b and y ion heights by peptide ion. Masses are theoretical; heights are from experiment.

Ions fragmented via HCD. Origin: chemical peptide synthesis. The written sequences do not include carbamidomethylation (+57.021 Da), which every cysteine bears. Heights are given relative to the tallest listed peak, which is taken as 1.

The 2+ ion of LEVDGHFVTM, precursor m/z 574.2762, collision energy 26
mass=243.134, height=1.000 [b2]
mass=905.419, height=0.980 [y8]
mass=251.106, height=0.710 [y2]
mass=897.446, height=0.700 [b8]
mass=150.058, height=0.380 [y1]
mass=998.494, height=0.290 [b9]
mass=806.350, height=0.280 [y7]
mass=1034.461, height=0.220 [y9]
mass=798.378, height=0.190 [b7]
mass=499.751, height=0.120 [b9(2+)]
mass=691.323, height=0.080 [y6]
mass=651.310, height=0.070 [b6]
mass=342.202, height=0.060 [b3]
mass=399.693, height=0.060 [b7(2+)]
mass=453.213, height=0.050 [y8(2+)]
mass=449.227, height=0.040 [b8(2+)]
mass=634.302, height=0.020 [y5]
mass=497.243, height=0.010 [y4]
mass=517.734, height=0.010 [y9(2+)]

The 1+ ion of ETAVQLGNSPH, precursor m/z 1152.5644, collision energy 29
mass=511.226, height=1.000 [y5]
mass=253.130, height=0.820 [y2]
mass=624.310, height=0.800 [y6]
mass=900.442, height=0.420 [b9]
mass=156.077, height=0.300 [y1]
mass=340.162, height=0.290 [y3]
mass=752.369, height=0.290 [y7]
mass=454.204, height=0.260 [y4]
mass=529.262, height=0.210 [b5]
mass=642.346, height=0.200 [b6]
mass=851.437, height=0.170 [y8]
mass=401.203, height=0.160 [b4]
mass=302.135, height=0.140 [b3]
mass=922.474, height=0.110 [y9]
mass=699.367, height=0.100 [b7]
mass=813.410, height=0.100 [b8]
mass=1023.522, height=0.050 [y10]
mass=997.495, height=0.030 [b10]

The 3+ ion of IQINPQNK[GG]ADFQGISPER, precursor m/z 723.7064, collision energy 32
mass=242.150, height=1.000 [b2]
mass=658.352, height=0.640 [y6]
mass=850.921, height=0.560 [y14(2+)]
mass=488.246, height=0.490 [y4]
mass=1048.506, height=0.400 [y9]
mass=1119.543, height=0.390 [y10]
mass=933.479, height=0.380 [y8]
mass=401.214, height=0.300 [y3]
mass=786.410, height=0.280 [y7]
mass=175.119, height=0.220 [y1]
mass=1475.724, height=0.170 [y12]
mass=355.234, height=0.130 [b3]
mass=601.330, height=0.130 [y5]
mass=1361.681, height=0.080 [y11]
mass=469.277, height=0.060 [b4]
mass=738.365, height=0.060 [y12(2+)]
mass=907.943, height=0.060 [y15(2+)]
mass=964.485, height=0.050 [y16(2+)]

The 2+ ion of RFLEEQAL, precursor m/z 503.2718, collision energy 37
mass=675.346, height=1.000 [b5]
mass=546.303, height=0.790 [b4]
mass=132.102, height=0.630 [y1]
mass=803.405, height=0.590 [b6]
mass=417.261, height=0.320 [b3]
mass=203.139, height=0.240 [y2]
mass=874.442, height=0.150 [b7]
mass=304.177, height=0.090 [b2]
mass=338.177, height=0.030 [b5(2+)]
mass=437.725, height=0.020 [b7(2+)]

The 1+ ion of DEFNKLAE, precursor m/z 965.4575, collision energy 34
mass=245.077, height=1.000 [b2]
mass=747.367, height=0.710 [b6]
mass=392.145, height=0.430 [b3]
mass=460.277, height=0.250 [y4]
mass=506.188, height=0.230 [b4]
mass=818.404, height=0.190 [b7]
mass=634.283, height=0.120 [b5]
mass=574.320, height=0.100 [y5]
mass=721.388, height=0.030 [y6]
mass=219.098, height=0.020 [y2]
mass=332.182, height=0.020 [y3]
mass=148.060, height=0.010 [y1]
mass=850.430, height=0.010 [y7]

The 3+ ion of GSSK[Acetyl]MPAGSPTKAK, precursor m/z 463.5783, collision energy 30
mass=544.345, height=1.000 [y5]
mass=428.748, height=0.990 [y9(2+)]
mass=856.489, height=0.860 [y9]
mass=688.399, height=0.740 [y7]
mass=272.676, height=0.510 [y5(2+)]
mass=494.268, height=0.430 [y10(2+)]
mass=759.436, height=0.350 [y8]
mass=145.061, height=0.230 [b2]
mass=533.239, height=0.230 [b5]
mass=622.837, height=0.200 [y12(2+)]
mass=447.293, height=0.160 [y4]
mass=147.113, height=0.150 [y1]
mass=631.377, height=0.140 [y6]
mass=987.529, height=0.140 [y10]
mass=218.150, height=0.120 [y2]
mass=316.192, height=0.120 [y6(2+)]
mass=346.245, height=0.100 [y3]
mass=402.198, height=0.100 [b4]
mass=380.222, height=0.070 [y8(2+)]
mass=758.350, height=0.070 [b8]
mass=579.321, height=0.060 [y11(2+)]
mass=630.292, height=0.060 [b6]
mass=351.168, height=0.030 [b7(2+)]
mass=701.329, height=0.030 [b7]
mass=344.703, height=0.020 [y7(2+)]
mass=379.679, height=0.020 [b8(2+)]

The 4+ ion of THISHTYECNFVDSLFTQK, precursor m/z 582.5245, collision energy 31
mass=838.430, height=1.000 [y7]
mass=622.262, height=0.850 [b10(2+)]
mass=485.225, height=0.680 [b8(2+)]
mass=239.114, height=0.630 [b2]
mass=376.219, height=0.540 [y3]
mass=523.287, height=0.470 [y4]
mass=565.240, height=0.400 [b9(2+)]
mass=147.113, height=0.280 [y1]
mass=723.404, height=0.260 [y6]
mass=840.400, height=0.240 [b7]
mass=695.796, height=0.230 [b11(2+)]
mass=969.442, height=0.230 [b8]
mass=275.171, height=0.210 [y2]
mass=352.198, height=0.200 [b3]
mass=937.499, height=0.170 [y8]
mass=677.337, height=0.160 [b6]
mass=420.704, height=0.140 [b7(2+)]
mass=636.372, height=0.130 [y5]
mass=439.230, height=0.060 [b4]
mass=1129.473, height=0.050 [b9]
mass=339.172, height=0.040 [b6(2+)]

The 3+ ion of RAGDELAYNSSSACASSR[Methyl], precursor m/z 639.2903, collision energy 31
mass=713.358, height=1.000 [b7]
mass=594.266, height=0.480 [y5]
mass=752.336, height=0.470 [y7]
mass=876.421, height=0.390 [b8]
mass=665.304, height=0.360 [y6]
mass=839.368, height=0.320 [y8]
mass=642.321, height=0.310 [b6]
mass=926.400, height=0.260 [y9]
mass=434.236, height=0.240 [y4]
mass=529.237, height=0.190 [b5]
mass=363.199, height=0.160 [y3]
mass=990.464, height=0.160 [b9]
mass=1040.443, height=0.150 [y10]
mass=539.252, height=0.130 [b10(2+)]
mass=297.637, height=0.080 [y5(2+)]
mass=357.182, height=0.080 [b7(2+)]
mass=400.194, height=0.070 [b4]
mass=189.135, height=0.050 [y1]
mass=1077.496, height=0.050 [b10]
mass=276.167, height=0.040 [y2]
mass=438.714, height=0.040 [b8(2+)]
mass=1164.528, height=0.040 [b11]
mass=333.155, height=0.030 [y6(2+)]
mass=495.736, height=0.030 [b9(2+)]
mass=1203.506, height=0.030 [y11]
mass=321.664, height=0.010 [b6(2+)]
mass=376.671, height=0.010 [y7(2+)]
mass=420.187, height=0.010 [y8(2+)]
mass=1322.597, height=0.010 [b13]

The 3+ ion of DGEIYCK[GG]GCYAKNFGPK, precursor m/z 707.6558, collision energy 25
mass=853.893, height=1.000 [y13(2+)]
mass=772.361, height=0.380 [y12(2+)]
mass=910.435, height=0.340 [y14(2+)]
mass=302.098, height=0.330 [b3]
mass=692.346, height=0.110 [y11(2+)]
mass=415.182, height=0.070 [b4]
mass=571.277, height=0.070 [y10(2+)]
mass=173.056, height=0.060 [b2]
mass=974.956, height=0.050 [y15(2+)]
mass=1141.546, height=0.050 [y10]
mass=462.751, height=0.020 [y8(2+)]
mass=542.766, height=0.020 [y9(2+)]
mass=562.298, height=0.020 [y5]
mass=578.246, height=0.020 [b5]
mass=690.393, height=0.020 [y6]
mass=761.430, height=0.020 [y7]
mass=924.494, height=0.020 [y8]
mass=244.166, height=0.010 [y2]
mass=301.187, height=0.010 [y3]
mass=448.255, height=0.010 [y4]
mass=1003.467, height=0.010 [y16(2+)]
mass=1084.524, height=0.010 [y9]

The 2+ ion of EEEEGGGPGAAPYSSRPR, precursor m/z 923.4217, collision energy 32
mass=665.337, height=1.000 [y14(2+)]
mass=794.379, height=0.660 [y16(2+)]
mass=272.172, height=0.590 [y2]
mass=729.858, height=0.520 [y15(2+)]
mass=858.900, height=0.420 [y17(2+)]
mass=862.453, height=0.360 [y7]
mass=259.092, height=0.320 [b2]
mass=579.804, height=0.310 [y11(2+)]
mass=608.315, height=0.160 [y12(2+)]
mass=636.826, height=0.130 [y13(2+)]
mass=1574.672, height=0.130 [b16]
mass=175.119, height=0.120 [y1]
mass=517.178, height=0.110 [b4]
mass=933.490, height=0.100 [y8]
mass=388.135, height=0.080 [b3]
mass=984.391, height=0.080 [b11]
mass=1158.601, height=0.080 [y11]
mass=1329.666, height=0.080 [y14]
mass=913.353, height=0.070 [b10]
mass=688.242, height=0.060 [b7]
mass=1004.527, height=0.060 [y9]

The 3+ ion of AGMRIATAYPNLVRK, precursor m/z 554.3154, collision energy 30
mass=726.462, height=1.000 [y6]
mass=363.735, height=0.870 [y6(2+)]
mass=772.413, height=0.750 [b8]
mass=935.477, height=0.450 [b9]
mass=629.409, height=0.230 [y5]
mass=445.266, height=0.120 [y7(2+)]
mass=515.366, height=0.110 [y4]
mass=701.376, height=0.110 [b7]
mass=147.113, height=0.090 [y1]
mass=402.282, height=0.090 [y3]
mass=386.710, height=0.070 [b8(2+)]
mass=351.192, height=0.050 [b7(2+)]
mass=600.329, height=0.050 [b6]
mass=889.525, height=0.040 [y7]
mass=300.668, height=0.020 [b6(2+)]
mass=303.214, height=0.020 [y2]
mass=416.207, height=0.020 [b4]
mass=529.292, height=0.020 [b5]
mass=757.917, height=0.020 [b14(2+)]
mass=960.562, height=0.020 [y8]
mass=258.187, height=0.010 [y4(2+)]
mass=315.208, height=0.010 [y5(2+)]
mass=468.242, height=0.010 [b9(2+)]
mass=1146.572, height=0.010 [b11]

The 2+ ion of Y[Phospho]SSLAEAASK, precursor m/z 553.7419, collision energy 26
mass=576.299, height=1.000 [y6]
mass=776.415, height=0.840 [y8]
mass=331.069, height=0.420 [b2]
mass=689.383, height=0.400 [y7]
mass=505.262, height=0.350 [y5]
mass=418.101, height=0.270 [b3]
mass=376.219, height=0.250 [y4]
mass=234.145, height=0.180 [y2]
mass=863.447, height=0.170 [y9]
mass=305.182, height=0.150 [y3]
mass=602.222, height=0.070 [b5]
mass=531.185, height=0.050 [b4]
mass=147.113, height=0.040 [y1]
mass=388.711, height=0.020 [y8(2+)]
mass=432.227, height=0.020 [y9(2+)]
mass=731.265, height=0.020 [b6]
mass=802.302, height=0.020 [b7]
mass=873.339, height=0.020 [b8]

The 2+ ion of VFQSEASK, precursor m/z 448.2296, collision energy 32
mass=649.315, height=1.000 [y6]
mass=521.257, height=0.885 [y5]
mass=796.384, height=0.885 [y7]
mass=305.182, height=0.344 [y3]
mass=247.144, height=0.312 [b2]
mass=234.145, height=0.271 [y2]
mass=147.113, height=0.135 [y1]
mass=434.225, height=0.135 [y4]
mass=398.695, height=0.125 [y7(2+)]
mass=462.235, height=0.052 [b4]
mass=375.203, height=0.031 [b3]
mass=325.161, height=0.021 [y6(2+)]